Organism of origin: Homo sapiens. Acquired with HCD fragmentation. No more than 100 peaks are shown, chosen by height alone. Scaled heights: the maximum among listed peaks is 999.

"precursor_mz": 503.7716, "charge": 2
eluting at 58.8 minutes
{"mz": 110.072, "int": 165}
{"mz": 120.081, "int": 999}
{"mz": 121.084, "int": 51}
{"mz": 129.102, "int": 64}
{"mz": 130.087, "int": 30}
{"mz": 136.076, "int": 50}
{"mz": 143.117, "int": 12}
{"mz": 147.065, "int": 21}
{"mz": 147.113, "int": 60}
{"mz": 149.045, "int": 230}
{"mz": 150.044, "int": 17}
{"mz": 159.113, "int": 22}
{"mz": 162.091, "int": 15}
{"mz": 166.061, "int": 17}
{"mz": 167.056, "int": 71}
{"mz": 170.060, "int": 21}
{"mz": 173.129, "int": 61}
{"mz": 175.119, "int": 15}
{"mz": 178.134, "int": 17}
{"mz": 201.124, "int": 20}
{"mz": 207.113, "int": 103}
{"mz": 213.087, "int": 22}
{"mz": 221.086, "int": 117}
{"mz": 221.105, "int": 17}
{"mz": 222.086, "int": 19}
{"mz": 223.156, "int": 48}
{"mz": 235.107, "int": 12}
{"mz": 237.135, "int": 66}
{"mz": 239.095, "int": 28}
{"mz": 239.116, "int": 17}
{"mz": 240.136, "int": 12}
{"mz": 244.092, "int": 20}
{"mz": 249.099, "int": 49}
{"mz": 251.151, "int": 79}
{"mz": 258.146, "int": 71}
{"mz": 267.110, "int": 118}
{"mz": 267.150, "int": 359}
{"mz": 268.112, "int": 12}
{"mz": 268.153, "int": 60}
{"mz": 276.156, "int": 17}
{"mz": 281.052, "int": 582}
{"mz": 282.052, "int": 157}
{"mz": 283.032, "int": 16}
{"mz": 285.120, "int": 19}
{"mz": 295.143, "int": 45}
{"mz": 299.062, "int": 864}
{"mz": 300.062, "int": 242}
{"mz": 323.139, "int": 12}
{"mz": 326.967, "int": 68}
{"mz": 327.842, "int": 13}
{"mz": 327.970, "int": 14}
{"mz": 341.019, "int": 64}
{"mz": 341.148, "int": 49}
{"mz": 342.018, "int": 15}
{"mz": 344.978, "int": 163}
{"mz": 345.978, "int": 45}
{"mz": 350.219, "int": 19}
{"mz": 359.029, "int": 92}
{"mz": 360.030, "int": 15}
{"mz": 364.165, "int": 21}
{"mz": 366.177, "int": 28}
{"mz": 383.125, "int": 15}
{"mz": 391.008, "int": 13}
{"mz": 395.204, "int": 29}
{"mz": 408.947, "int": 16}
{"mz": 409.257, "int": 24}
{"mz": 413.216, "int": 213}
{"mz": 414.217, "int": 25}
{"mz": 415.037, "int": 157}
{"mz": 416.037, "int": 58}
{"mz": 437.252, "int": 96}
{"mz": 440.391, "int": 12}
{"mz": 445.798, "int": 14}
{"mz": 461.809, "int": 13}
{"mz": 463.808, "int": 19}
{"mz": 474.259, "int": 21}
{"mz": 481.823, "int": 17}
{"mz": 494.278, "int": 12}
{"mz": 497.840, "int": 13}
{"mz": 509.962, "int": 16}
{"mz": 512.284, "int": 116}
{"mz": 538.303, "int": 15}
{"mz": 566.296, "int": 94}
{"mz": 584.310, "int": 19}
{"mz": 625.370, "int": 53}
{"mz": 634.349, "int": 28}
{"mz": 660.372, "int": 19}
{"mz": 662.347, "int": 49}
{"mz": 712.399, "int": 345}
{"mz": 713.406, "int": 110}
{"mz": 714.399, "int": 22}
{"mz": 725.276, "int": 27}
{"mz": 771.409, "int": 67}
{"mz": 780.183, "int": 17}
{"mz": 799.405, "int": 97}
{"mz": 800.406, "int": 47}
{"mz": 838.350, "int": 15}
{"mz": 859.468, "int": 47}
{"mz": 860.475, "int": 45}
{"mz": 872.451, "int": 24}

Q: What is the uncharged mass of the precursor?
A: It comes to 1005.529 Da, via (m/z − 1.00728) × 2.

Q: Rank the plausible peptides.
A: FFSLVHEK, firm

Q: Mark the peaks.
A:
| m/z | ion |
|---|---|
| 110.072 | imm H |
| 120.081 | imm F |
| 121.084 | imm F iso1 |
| 129.102 | y1-H2O |
| 130.087 | y1-NH3 |
| 147.113 | y1 |
| 258.146 | y2-H2O |
| 267.150 | a2 |
| 268.153 | a2 iso1 |
| 276.156 | y2 |
| 295.143 | b2 |
| 350.219 | internal-LVH |
| 364.165 | b3-H2O |
| 366.177 | internal-VHE |
| 395.204 | y3-H2O |
| 413.216 | y3 |
| 414.217 | y3 iso1 |
| 437.252 | internal-SLVH |
| 494.278 | y4-H2O |
| 512.284 | y4 |
| 625.370 | y5 |
| 712.399 | y6 |
| 713.406 | y6 iso1 |
| 859.468 | y7 |
| 860.475 | y7 iso1 |

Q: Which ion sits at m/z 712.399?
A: m/z 712.399 is y6: the last 6 residues (SLVHEK), charge 1+.

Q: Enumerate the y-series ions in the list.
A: y1, y2, y3, y4, y5, y6 and y7.

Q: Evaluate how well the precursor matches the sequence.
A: By calculation the m/z is 503.7715, which means an error of +0.3 ppm.